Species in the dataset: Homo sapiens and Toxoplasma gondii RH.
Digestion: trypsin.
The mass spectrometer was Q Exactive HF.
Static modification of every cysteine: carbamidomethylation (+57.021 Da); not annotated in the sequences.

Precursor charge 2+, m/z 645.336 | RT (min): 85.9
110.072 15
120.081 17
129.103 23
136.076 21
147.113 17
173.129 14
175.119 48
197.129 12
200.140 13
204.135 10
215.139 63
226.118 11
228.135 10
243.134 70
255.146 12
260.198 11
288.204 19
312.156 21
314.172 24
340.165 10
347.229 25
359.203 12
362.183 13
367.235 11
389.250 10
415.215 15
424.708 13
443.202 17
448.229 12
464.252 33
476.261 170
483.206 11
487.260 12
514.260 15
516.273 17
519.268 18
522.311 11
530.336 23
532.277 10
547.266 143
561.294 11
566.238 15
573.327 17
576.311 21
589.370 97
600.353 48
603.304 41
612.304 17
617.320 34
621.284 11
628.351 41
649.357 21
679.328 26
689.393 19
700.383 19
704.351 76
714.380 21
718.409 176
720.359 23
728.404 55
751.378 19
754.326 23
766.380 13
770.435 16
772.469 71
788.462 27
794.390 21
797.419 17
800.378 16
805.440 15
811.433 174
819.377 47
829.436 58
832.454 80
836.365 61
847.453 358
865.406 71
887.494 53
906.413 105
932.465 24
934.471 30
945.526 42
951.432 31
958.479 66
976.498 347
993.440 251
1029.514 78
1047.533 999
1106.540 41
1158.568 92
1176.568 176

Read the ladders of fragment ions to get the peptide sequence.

Charge 2+ and m/z 645.336 put the neutral mass of the precursor at 1288.657 Da.

The y-ion series, read from the C-terminus, with a start of 19.018 (water plus a proton):
y1 175.119: +156.101 = R
y2 288.204: +113.085 = L/I
y3 389.250: +101.046 = T
y5 589.370: +200.120 = a gap (could be L/I + S, or T + V, in either order)
y6 718.409: +129.039 = E
y7 847.453: +129.044 = E
y8 976.498: +129.045 = E
y9 1047.533: +71.035 = A
y10 1176.568: +129.035 = E
The gap from the last y ion to the whole peptide (MH+) is 113.10, which corresponds to L/I

Beginning at a proton (1.007), read the b ions from the N-terminus:
b2 243.134: +242.127 = a gap (could be E + L/I, or K + N, in either order)
b3 314.172: +71.038 = A

These singly charged ions give only part of the sequence: LEAEEE{200.120}TLR. Each L may be isoleucine.

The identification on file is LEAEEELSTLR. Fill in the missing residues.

The gap of 200.120 is LS, calculated 200.116.
Calculated mass 1288.651 Da; observed 1288.657 Da.

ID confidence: very strong
Matched peaks: y1 175.119; y2 288.204; y3 389.250; y5 589.370; y6 718.409; y7 847.453; y8 976.498; y9 1047.533; y10 1176.568; b2 243.134; b3 314.172; y7-H2O 829.436; y8-H2O 958.479; y9-H2O 1029.514; y10-H2O 1158.568; a2 215.139